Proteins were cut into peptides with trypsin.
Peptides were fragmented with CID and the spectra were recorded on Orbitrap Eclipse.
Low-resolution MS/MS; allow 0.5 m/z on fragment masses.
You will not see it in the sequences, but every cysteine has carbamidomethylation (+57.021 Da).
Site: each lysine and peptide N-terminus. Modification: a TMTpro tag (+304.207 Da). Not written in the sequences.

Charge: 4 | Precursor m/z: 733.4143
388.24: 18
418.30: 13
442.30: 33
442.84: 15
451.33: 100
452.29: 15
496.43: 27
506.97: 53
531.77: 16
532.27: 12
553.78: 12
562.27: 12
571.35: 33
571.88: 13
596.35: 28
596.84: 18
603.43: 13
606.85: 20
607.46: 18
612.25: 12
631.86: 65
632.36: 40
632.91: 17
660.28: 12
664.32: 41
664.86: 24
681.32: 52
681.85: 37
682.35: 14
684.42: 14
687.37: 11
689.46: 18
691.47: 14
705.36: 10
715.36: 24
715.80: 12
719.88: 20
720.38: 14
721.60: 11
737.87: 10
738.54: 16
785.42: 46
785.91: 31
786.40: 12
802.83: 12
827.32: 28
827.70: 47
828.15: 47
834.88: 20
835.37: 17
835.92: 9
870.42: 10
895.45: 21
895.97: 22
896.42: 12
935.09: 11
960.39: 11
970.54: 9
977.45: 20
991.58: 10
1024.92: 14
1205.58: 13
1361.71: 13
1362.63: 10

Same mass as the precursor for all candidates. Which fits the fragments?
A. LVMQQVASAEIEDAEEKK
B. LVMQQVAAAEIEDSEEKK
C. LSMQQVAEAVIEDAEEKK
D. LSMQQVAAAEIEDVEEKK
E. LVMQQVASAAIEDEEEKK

Candidate C.

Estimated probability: 99%
Peak assignments: {"y1": 451.33, "y2++": 442.30, "y3++": 506.97, "y4++": 571.35, "y5++": 606.85, "y6++": 664.32, "y8++": 785.42, "y9++": 834.88, "y10++": 870.42, "y11++": 935.09, "y12++": 970.54, "b1": 418.30, "b6": 991.58, "b9++": 631.86, "b10": 1361.71, "b10++": 681.32, "b11++": 737.87, "b12++": 802.83, "b14++": 895.45, "b15++": 960.39, "y1 iso1": 452.29, "b10 iso1": 1362.63}